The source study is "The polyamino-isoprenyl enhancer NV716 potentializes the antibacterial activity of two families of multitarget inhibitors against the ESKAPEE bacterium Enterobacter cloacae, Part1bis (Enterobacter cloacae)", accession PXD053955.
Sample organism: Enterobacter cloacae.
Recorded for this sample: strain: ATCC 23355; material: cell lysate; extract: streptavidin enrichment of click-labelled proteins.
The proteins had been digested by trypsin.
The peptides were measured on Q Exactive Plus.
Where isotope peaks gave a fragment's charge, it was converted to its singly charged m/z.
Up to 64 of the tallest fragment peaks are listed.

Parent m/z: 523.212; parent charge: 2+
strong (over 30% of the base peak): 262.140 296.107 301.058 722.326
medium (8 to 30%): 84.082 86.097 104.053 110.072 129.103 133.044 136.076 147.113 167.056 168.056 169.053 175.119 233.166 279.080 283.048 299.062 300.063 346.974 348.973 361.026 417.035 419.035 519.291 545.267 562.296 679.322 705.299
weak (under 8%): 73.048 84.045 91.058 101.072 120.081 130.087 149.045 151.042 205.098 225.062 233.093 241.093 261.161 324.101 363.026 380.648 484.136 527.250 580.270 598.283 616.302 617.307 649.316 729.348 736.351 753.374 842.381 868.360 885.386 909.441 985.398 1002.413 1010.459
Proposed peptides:
  C(+57.02)YC(+57.02)SK(+43.01)ER (confidence 0.85)
Precursor neutral mass: 1044.409 Da
Assigned peaks:
| m/z | ion |
|---|---|
| 296.107 | a2 |
| 722.326 | y5 |
| 705.299 | y5-NH3 |
| 133.044 | a1 |
| 175.119 | y1 |
| 136.076 | immonium Y |
| 562.296 | y4 |
| 545.267 | y4-NH3 |
| 324.101 | b2 |
| 885.386 | y6 |
| 84.045 | immonium E-H2O |
| 868.360 | y6-NH3 |
| 484.136 | b3 |